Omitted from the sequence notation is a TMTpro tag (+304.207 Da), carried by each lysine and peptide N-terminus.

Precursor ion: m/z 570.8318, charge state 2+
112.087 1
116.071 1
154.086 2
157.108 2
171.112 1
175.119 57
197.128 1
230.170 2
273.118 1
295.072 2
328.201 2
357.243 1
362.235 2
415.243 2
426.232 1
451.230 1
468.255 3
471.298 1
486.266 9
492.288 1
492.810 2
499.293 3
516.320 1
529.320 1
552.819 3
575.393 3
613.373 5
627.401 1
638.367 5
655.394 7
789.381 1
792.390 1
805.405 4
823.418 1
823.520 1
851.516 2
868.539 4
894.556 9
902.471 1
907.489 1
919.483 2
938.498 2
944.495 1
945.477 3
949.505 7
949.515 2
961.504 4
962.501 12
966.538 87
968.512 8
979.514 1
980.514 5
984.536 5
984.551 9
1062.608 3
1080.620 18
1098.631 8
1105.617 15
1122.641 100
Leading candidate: GHRPVDR, 90%
PTMs: only the fixed ones; Theoretical neutral mass: 1139.6484 Da; Precursor mass error: +0.5 ppm; Explained intensity: 42%; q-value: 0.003; Protein: Fibrinogen beta chain (Fgb, Q8K0E8); Residues: 35-41; Protein's organism: Mus musculus; Order not fixed by the main ion series: P4-V5
Assigned peaks:
imm. R-NH3: 112.087
y1-H2O: 157.108
y1: 175.119
PV internal: 197.128
y2-NH3: 273.118
b1: 362.235
y4-H2O: 468.255
a2: 471.298
y4: 486.266
b2: 499.293
a3: 627.401
b3-NH3: 638.367
b3: 655.394
a5: 823.520
b5: 851.516
b6-NH3: 949.515
b6: 966.538

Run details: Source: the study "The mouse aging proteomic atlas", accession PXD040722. The specimen is from Mus musculus. Sample conditions: strain: C57BL/6J; genotype: wild type; mixed in run: ages 6, 15, 24 and 30 months. The proteins had been digested by trypsin. Mass spectrometer used: Orbitrap Fusion Lumos.